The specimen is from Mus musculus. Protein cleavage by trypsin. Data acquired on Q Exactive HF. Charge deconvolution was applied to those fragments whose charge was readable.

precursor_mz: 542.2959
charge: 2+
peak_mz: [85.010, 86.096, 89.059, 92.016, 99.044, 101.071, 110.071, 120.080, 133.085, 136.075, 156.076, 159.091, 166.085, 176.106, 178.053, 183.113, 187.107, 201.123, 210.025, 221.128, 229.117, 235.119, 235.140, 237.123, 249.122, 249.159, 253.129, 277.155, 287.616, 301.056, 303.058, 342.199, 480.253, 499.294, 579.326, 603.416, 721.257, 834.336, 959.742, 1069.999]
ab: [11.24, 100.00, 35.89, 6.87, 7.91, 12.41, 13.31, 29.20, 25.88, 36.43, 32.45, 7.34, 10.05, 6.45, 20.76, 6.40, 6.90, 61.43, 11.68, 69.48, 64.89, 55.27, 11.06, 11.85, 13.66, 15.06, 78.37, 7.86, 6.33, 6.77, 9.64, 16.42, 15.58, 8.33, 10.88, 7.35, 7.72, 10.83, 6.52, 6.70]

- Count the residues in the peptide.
  10 residues in total.

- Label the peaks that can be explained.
  86.096: immonium L/I, 110.071: immonium H, 136.075: immonium Y, 156.076: y(1), 201.123: a(2), 229.117: b(2), 235.119: y(2)-H2O, 249.159: int. IY-CO, 253.129: y(2), 277.155: int. IY, 342.199: b(3), 480.253: y(5), 579.326: y(6)

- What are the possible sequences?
  DLIYVGGLPH (confidence 0.99)

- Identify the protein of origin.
  Laminin subunit alpha-1 (Lama1, P19137), residues 2439 to 2448.

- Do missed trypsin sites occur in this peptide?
  No site was missed.